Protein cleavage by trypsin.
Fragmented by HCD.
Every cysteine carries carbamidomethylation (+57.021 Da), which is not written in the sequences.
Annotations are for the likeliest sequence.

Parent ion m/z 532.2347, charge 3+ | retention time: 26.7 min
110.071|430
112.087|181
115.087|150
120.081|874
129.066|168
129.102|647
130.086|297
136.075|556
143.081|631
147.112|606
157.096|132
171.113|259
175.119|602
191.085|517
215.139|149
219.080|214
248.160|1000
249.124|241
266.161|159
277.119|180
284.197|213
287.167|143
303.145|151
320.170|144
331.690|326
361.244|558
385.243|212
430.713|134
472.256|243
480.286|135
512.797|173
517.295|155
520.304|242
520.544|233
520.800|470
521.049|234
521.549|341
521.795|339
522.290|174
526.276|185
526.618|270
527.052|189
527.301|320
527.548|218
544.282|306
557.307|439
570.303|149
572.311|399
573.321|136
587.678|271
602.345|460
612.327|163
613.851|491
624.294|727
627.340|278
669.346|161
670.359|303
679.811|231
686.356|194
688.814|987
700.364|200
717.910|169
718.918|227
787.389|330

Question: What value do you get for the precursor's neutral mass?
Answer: Mass (neutral) 1593.682 Da, computed as (m/z − 1.00728) × 3.

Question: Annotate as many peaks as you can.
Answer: 175.119 = y1 +R, 602.345 = y5, 430.713 = y7++ +EE, 544.282 = y9++ +NL, 624.294 = y10++ +C, 688.814 = y11++ +E, 219.080 = b2 +SM, 679.811 = y11-H2O++, 191.085 = a2, 112.087 = imm. R-NH3

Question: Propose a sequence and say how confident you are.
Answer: SMECNLEEARAER
ID confidence: 99%

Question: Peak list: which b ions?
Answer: b2.

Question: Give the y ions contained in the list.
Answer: y1, y5, y7, y9, y10 and y11.